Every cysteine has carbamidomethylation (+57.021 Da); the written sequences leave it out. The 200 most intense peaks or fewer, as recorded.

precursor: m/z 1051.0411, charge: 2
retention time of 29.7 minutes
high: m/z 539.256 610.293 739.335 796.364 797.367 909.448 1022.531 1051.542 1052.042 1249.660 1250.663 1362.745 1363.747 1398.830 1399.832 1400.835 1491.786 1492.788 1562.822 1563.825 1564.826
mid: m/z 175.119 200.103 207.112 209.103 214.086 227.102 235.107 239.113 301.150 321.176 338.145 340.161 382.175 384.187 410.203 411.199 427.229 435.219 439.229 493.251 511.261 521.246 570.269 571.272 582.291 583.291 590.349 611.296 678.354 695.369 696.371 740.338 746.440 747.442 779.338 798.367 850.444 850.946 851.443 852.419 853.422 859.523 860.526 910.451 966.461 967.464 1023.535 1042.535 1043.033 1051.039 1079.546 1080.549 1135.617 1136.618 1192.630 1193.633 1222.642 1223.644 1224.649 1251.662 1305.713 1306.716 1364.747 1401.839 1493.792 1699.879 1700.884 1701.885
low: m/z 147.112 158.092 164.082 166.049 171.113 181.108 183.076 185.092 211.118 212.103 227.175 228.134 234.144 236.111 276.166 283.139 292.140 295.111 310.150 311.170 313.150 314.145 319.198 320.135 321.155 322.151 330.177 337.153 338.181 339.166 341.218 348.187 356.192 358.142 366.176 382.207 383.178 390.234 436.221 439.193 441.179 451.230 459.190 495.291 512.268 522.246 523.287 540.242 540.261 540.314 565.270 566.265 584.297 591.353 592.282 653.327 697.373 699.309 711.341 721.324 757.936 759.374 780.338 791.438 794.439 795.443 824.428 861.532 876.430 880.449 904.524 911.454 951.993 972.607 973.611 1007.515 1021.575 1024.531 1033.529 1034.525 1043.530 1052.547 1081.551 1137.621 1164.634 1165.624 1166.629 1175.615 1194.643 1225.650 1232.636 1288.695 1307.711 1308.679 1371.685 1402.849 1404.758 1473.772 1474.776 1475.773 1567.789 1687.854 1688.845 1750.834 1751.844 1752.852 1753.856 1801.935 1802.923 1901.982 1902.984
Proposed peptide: AQTTHAEINLLIPEMTYR
Match confidence: very high, 99%
Other contenders: none found
Modified residues: none
Chemical formula: C92H149N25O29S
Precursor mass error: +0.1 ppm
Backbone bonds with an ion: 16 of 17
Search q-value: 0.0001
From protein: YvlB/LiaX N-terminal domain-containing protein (Cthe_2130, A3DHA6)
Residues: 373-390
Taxon: Acetivibrio thermocellus
Observed mass: 2100.068 Da
Residues the ladder does not order: A1-Q2
Peak labels: 158.092 [y1-NH3] | 175.119 [y1] | 181.108 [HA-CO internal] | 183.076 [b2-NH3] | 200.103 [b2] | 209.103 [HA internal] | 211.118 [TH-CO internal] | 227.102 [PE internal] | 227.175 [LL internal] | 228.134 [IN internal] | 239.113 [TH internal] | 283.139 [b3-H2O] | 292.140 [THA-H2O internal] | 301.150 [b3] | 310.150 [THA internal] | 320.135 [HAE-H2O internal] | 321.155 [y2-NH3] | 322.151 [TTH-H2O internal] | 338.145 [HAE internal] | 338.181 [y2] | 340.161 [TTH internal] | 341.218 [INL internal] | 358.142 [PEM internal] | 384.187 [b4-H2O] | 411.199 [TTHA internal] | 439.193 [THAE internal] | 439.229 [y3] | 451.230 [HAEI internal] | 459.190 [PEMT internal] | 511.261 [a5] | 512.268 [a5 isotope] | 521.246 [b5-H2O] | 522.246 [b5-H2O isotope] | 539.256 [b5] | 540.261 [b5 isotope] | 570.269 [y4] | 571.272 [y4 isotope] | 592.282 [b6-H2O] | 610.293 [b6] | 611.296 [b6 isotope] | 699.309 [y5] | 711.341 [a7] | 721.324 [b7-H2O] | 739.335 [b7] | 740.338 [b7 isotope] | 779.338 [y6-NH3] | 780.338 [y6-NH3 isotope] | 796.364 [y6] | 797.367 [y6 isotope] | 798.367 [y6 2nd isotope] | 824.428 [a8] | 850.444 [y14 2+] | 850.946 [y14 2+ isotope] | 851.443 [y14 2+ 2nd isotope] | 852.419 [b8] | 853.422 [b8 isotope] | 909.448 [y7] | 910.451 [y7 isotope] | 911.454 [y7 2nd isotope] | 966.461 [b9] | 967.464 [b9 isotope] | 1022.531 [y8] | 1023.535 [y8 isotope] | 1024.531 [y8 2nd isotope] | 1042.535 [prec-NH3 2+] | 1043.033 [prec-NH3 2+ isotope] | 1043.530 [prec-NH3 2+ 2nd isotope] | 1051.039 [prec 2+] | 1079.546 [b10] | 1080.549 [b10 isotope] | 1081.551 [b10 2nd isotope] | 1135.617 [y9] | 1136.618 [y9 isotope] | 1137.621 [y9 2nd isotope] | 1164.634 [a11] | 1192.630 [b11] | 1193.633 [b11 isotope] | 1194.643 [b11 2nd isotope] | 1232.636 [y10-NH3] | 1249.660 [y10] | 1250.663 [y10 isotope] | 1251.662 [y10 2nd isotope] | 1288.695 [b12-NH3] | 1305.713 [b12] | 1306.716 [b12 isotope] | 1307.711 [b12 2nd isotope] | 1362.745 [y11] | 1363.747 [y11 isotope] | 1364.747 [y11 2nd isotope] | 1473.772 [y12-H2O] | 1474.776 [y12-H2O isotope] | 1475.773 [y12-H2O 2nd isotope] | 1491.786 [y12] | 1492.788 [y12 isotope] | 1493.792 [y12 2nd isotope] | 1562.822 [y13] | 1563.825 [y13 isotope] | 1564.826 [y13 2nd isotope] | 1699.879 [y14] | 1700.884 [y14 isotope] | 1701.885 [y14 2nd isotope] | 1901.982 [y16] | 1902.984 [y16 isotope]

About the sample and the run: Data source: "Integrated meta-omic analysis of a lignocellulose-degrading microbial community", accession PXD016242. Recorded for this sample: organism: SEM1b microbial consortium (Ruminiclostridium thermocellum, Coprothermobacter proteolyticus, Methanothermobacter thermautotrophicus and others); material: cells from culture; medium: spruce cellulose medium; time: 18 h. Proteolysis: trypsin. MS2 spectra: HCD, acquired on Q Exactive.